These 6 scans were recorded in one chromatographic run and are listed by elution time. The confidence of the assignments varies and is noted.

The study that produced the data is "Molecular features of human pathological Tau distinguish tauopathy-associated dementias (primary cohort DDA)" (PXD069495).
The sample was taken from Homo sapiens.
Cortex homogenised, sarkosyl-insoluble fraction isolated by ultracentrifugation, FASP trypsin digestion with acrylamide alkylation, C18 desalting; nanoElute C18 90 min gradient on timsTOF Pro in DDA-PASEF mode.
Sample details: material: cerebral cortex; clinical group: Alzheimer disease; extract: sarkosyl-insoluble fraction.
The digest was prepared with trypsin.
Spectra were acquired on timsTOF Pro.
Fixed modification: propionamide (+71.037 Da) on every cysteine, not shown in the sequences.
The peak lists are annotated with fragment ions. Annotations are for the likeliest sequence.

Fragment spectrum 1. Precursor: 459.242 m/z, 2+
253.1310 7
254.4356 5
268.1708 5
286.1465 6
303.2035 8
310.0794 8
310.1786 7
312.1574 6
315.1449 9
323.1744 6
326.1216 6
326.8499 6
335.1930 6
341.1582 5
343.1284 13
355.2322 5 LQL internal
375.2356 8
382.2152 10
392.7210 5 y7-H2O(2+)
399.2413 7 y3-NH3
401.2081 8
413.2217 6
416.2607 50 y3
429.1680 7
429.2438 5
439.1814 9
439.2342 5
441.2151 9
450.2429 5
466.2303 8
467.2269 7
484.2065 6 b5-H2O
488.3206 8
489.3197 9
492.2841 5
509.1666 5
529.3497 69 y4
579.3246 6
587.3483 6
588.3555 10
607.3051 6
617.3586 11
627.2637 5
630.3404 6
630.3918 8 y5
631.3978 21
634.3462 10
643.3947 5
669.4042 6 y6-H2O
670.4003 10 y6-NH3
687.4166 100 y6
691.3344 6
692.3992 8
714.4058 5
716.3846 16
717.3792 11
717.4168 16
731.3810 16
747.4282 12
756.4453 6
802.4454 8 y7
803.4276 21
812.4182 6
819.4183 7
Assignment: DDGTLQLR
Confidence in the match: 0.90
PTMs: none

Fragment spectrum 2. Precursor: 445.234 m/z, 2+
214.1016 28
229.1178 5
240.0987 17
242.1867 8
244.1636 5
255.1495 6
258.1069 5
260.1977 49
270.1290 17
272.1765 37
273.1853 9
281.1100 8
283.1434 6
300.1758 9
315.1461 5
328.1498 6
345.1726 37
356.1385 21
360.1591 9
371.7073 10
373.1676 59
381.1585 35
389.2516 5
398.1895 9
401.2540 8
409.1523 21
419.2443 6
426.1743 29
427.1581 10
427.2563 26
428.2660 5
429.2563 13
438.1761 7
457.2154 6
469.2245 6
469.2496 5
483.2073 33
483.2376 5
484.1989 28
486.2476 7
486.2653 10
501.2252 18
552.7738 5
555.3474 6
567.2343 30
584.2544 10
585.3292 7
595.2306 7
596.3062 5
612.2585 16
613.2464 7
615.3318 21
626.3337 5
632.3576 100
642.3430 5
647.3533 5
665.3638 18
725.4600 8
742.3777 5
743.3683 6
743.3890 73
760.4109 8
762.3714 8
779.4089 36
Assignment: unassigned

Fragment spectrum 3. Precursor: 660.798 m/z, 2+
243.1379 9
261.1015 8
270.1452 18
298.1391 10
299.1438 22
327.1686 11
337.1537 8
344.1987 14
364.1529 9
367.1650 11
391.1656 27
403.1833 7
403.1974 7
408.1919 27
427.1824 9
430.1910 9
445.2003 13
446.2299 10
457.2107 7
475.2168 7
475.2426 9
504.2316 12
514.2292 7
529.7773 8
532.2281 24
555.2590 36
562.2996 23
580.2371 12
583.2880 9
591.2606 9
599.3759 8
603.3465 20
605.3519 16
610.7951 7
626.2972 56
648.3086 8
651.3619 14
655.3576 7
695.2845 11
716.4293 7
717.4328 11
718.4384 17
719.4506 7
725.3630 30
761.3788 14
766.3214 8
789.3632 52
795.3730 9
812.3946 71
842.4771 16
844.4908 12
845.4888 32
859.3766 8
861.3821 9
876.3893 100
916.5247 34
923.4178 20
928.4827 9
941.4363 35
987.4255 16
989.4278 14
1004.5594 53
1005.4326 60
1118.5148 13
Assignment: unidentified

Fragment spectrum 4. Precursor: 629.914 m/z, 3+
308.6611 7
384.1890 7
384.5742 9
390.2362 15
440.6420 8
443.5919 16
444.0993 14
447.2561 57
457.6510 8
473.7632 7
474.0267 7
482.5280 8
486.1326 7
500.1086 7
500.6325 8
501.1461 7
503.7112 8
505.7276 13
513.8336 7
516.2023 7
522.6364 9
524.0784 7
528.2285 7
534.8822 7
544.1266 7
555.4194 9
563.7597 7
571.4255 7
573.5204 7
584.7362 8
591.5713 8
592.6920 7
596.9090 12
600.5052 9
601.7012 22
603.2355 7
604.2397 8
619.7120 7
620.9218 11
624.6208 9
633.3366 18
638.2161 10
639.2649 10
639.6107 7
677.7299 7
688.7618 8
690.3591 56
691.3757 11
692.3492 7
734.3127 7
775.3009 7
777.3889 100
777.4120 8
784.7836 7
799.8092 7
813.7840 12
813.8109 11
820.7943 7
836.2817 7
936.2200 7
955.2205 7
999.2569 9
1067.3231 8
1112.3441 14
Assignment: unidentified

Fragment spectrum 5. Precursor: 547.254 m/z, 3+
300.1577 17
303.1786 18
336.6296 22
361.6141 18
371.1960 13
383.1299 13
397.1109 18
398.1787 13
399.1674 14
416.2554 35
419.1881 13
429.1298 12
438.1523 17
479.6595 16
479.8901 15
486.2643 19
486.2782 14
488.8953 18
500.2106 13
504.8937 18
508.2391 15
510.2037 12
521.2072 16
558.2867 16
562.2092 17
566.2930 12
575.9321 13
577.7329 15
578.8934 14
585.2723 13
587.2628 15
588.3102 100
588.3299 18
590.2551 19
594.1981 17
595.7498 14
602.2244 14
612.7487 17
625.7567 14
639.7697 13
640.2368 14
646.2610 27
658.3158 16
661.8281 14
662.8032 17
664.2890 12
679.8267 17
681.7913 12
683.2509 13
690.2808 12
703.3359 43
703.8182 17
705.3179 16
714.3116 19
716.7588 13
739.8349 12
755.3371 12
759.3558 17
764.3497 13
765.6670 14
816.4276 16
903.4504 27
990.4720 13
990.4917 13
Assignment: no peptide assigned

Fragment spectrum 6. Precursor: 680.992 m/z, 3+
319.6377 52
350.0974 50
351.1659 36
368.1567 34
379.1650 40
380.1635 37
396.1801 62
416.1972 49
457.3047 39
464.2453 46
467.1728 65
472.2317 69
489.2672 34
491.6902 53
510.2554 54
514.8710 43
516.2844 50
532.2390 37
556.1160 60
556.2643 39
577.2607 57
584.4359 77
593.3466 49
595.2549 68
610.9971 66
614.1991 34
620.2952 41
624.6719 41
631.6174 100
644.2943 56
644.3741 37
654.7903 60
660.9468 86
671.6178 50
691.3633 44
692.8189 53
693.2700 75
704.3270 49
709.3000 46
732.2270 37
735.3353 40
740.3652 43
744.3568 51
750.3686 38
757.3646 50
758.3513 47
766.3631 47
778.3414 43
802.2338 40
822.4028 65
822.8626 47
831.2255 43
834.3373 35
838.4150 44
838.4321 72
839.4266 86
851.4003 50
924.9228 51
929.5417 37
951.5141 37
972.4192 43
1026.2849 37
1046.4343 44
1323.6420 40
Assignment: unassigned